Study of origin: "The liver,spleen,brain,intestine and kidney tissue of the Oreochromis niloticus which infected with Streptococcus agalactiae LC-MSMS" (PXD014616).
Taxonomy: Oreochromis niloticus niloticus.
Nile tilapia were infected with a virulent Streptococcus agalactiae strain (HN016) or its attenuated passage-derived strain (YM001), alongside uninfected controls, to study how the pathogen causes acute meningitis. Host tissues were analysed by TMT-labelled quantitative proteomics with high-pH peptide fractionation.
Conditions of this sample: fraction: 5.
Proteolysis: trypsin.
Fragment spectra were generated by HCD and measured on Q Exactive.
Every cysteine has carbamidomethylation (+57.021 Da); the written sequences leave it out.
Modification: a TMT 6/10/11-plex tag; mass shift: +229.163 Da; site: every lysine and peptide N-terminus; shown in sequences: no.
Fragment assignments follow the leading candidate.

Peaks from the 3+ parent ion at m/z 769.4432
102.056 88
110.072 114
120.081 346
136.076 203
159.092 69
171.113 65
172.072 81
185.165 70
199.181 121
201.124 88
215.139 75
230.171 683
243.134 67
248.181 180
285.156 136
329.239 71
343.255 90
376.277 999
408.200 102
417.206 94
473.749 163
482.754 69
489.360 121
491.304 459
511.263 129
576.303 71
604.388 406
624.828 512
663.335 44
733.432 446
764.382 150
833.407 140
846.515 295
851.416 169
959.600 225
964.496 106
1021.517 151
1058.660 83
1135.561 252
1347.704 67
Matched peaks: y(1) +K 376.277; y(2) +D 491.304; y(3) +L 604.388; y(4) +E 733.432; y(5) +I 846.515; y(6) +L 959.600; y(7) +V 1058.660; b(1) +V 329.239; b(3) +SC 576.303; b(4) +S 663.335; b(5) +T 764.382; b(6) +S 851.416; b(7) +L 964.496; b(8) +G 1021.517; b(9) +N 1135.561; b(6)-H2O 833.407; int. LG 171.113; int. GN 172.072; int. SL 201.124; int. IE-CO 215.139; int. IE 243.134; int. LGN 285.156; Imm-E 102.056; tag ion 230.171
Candidate: VSCSTSLGNLVLIELDK
Posterior probability: 99%
Other candidates: none found
Mods: only the fixed ones | Molecular formula: C95[13C]8H178N22[15N]2O32S | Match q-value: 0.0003 | From protein: Arachidonate 12-lipoxygenase, 12R-type (LOC100706043, A0A669DJT9) | Protein positions: 57-73 | Organism: Oreochromis niloticus